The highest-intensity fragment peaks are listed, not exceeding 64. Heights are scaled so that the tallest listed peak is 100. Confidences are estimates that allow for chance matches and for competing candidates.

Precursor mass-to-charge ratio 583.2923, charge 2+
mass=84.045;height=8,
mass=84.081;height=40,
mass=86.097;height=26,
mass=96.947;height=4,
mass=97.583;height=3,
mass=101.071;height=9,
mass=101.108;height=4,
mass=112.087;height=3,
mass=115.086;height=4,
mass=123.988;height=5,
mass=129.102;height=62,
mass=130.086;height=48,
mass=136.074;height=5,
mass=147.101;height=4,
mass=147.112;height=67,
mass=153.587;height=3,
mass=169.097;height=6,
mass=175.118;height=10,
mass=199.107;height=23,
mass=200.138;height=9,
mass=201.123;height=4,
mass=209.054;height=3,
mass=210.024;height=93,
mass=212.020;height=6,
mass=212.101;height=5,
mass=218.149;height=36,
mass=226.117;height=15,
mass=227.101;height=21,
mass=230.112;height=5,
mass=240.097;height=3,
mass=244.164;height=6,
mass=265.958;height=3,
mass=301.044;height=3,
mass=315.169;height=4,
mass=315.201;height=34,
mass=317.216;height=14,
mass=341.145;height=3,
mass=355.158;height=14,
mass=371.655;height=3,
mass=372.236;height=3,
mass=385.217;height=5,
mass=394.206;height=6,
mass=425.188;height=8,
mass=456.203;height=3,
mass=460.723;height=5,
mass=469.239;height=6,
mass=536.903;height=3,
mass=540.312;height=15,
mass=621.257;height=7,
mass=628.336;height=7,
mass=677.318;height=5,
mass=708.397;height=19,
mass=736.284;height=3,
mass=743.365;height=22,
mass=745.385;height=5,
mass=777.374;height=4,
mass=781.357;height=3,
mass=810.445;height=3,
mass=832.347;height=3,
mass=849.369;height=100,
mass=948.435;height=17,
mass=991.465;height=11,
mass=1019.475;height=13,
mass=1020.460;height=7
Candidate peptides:
1. IDRYEGDVAK	0.99
Modifications: none
Theoretical neutral mass: 1164.5775 Da
Matched intensity: 54%
Taxon: Nitrospira moscoviensis
Observed mass: 1164.570 Da
Order not shown by the fragments: I1-D2, Y4-E5, G6-D7
Assignments: b(7) 849.369 | y(1) 147.112 | y(1)-H2O 129.102 | y(1)-NH3 130.086 | immonium K-NH3 84.081 | y(2) 218.149 | immonium L/I 86.097 | b(8) 948.435 | y(3) 317.216 | b(9) 1019.475 | y(2)-H2O 200.138 | b(7)++ 425.188 | immonium E-H2O 84.045 | y(8)++ 469.239 | b(5) 677.318 | immonium Y 136.074 | y(8)-NH3++ 460.723 | b(3) 385.217 | immonium K 101.108 | a(2) 201.123 | b(7)-NH3 832.347 | immonium R-NH3 112.087

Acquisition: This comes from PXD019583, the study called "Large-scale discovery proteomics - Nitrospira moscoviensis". The biological source of the sample is Nitrospira moscoviensis. Conditions of this sample: run type: fraction series; strain: M-1; genome: NZ_CP011801.1; material: cells; medium: NOB mineral salts medium with nitrite; setting: membrane bioreactor, steady state; extract: soluble protein fraction, high pH reversed-phase fractionated; fraction: high pH fraction 1. The proteins underwent trypsin digestion. The peptides were measured on Q Exactive.